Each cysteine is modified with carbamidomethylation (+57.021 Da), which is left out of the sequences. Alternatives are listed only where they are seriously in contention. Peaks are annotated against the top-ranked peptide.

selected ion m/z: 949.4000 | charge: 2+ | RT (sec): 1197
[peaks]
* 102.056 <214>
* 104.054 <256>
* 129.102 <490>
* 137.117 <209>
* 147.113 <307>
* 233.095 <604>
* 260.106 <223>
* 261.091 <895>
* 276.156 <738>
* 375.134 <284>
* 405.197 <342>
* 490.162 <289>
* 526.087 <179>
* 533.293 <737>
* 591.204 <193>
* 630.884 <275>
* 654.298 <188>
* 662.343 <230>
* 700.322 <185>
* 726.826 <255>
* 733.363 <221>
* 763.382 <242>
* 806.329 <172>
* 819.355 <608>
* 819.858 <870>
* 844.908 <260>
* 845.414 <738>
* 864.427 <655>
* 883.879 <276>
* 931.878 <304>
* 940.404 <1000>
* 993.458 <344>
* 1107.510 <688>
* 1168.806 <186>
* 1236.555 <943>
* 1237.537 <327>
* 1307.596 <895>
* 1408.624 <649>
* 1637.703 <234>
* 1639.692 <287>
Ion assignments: 147.113 -> y1 +K; 276.156 -> y2 +E; 405.197 -> y3 +E; 533.293 -> y4 +K; 662.343 -> y5 +E; 763.382 -> y6 +T; 864.427 -> y7 +T; 993.458 -> y8 +E; 1107.510 -> y9 +N; 1236.555 -> y10 +E; 1307.596 -> y11 +A; 654.298 -> y11++; 1408.624 -> y12 +T; 1637.703 -> y14 +ND; 819.355 -> y14++; 883.879 -> y15++ +Q[Deamidated]; 261.091 -> b2 +MQ[Deamidated]; 375.134 -> b3 +N; 490.162 -> b4 +D; 591.204 -> b5 +T; 129.102 -> y1-H2O; 233.095 -> a2; 940.404 -> precursor-H2O++; 102.056 -> imm(E); 104.054 -> imm(M); 819.858 -> y14++ isotope
Candidate peptides:
#1 MQ[Deamidated]NDTAENETTEKEEK (confidence 0.98)
Chemical formula: C74H120N20O36S
Precursor mass error: -2.1 ppm
Explained intensity: 78%
Bonds covered: 15 of 15
Source protein: Caldesmon (CALD1, Q05682)
Residues: 137-152
Species: Homo sapiens
Stretches of unproven order: none

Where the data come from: Taxonomy: Homo sapiens. The sample: material: formalin-fixed paraffin-embedded tumor tissue; clinical group: diffuse large B-cell lymphoma; mixed: patient tumor and super-SILAC cell line standard; extract: tryptic peptides, strong anion exchange fractionation. Enzymatic digestion was performed using trypsin. The technique used to fragment the peptides was HCD.